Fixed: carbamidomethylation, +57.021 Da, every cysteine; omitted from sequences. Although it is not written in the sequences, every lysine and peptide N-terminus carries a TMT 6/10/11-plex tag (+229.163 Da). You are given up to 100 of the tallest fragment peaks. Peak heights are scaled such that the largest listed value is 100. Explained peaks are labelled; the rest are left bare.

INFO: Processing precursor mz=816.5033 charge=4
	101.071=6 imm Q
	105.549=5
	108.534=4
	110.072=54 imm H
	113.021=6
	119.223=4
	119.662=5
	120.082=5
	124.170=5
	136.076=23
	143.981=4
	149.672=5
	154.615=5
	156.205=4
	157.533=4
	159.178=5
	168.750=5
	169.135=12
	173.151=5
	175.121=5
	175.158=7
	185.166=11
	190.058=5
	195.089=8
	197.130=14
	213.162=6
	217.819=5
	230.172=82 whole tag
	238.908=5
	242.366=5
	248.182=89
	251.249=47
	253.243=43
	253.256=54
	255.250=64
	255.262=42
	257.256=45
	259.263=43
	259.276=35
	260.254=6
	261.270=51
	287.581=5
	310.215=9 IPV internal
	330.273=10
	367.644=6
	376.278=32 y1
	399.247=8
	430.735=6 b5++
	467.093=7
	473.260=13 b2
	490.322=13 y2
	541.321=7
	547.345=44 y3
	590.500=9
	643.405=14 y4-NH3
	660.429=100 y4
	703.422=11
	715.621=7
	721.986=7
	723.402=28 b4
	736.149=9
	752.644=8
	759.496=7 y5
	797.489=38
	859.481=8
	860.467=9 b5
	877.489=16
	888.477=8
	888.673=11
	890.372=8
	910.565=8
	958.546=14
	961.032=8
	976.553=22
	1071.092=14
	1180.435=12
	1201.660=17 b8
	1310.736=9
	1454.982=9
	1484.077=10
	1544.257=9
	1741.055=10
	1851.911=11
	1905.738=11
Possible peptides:
1) NELHHLLDKPQLQGIPVLVLGNK (0.90)
Theoretical neutral mass: 3261.9534 Da; Precursor mass error: +9.4 ppm; Neutral mass: 3261.984 Da; Order taken from the database: N1-E2, L3-H4, L6-D8, K9-L18

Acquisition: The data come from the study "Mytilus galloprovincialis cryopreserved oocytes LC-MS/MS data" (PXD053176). Sample organism: Mytilus galloprovincialis. The sample: material: oocytes; multiplexed conditions: seawater control, DMSO 1.5 M, ethylene glycol 1.5 M, each cryoprotectant with flash freezing or monitored slow freezing; fraction: 8. Enzyme: trypsin. Spectra from LTQ Orbitrap Elite.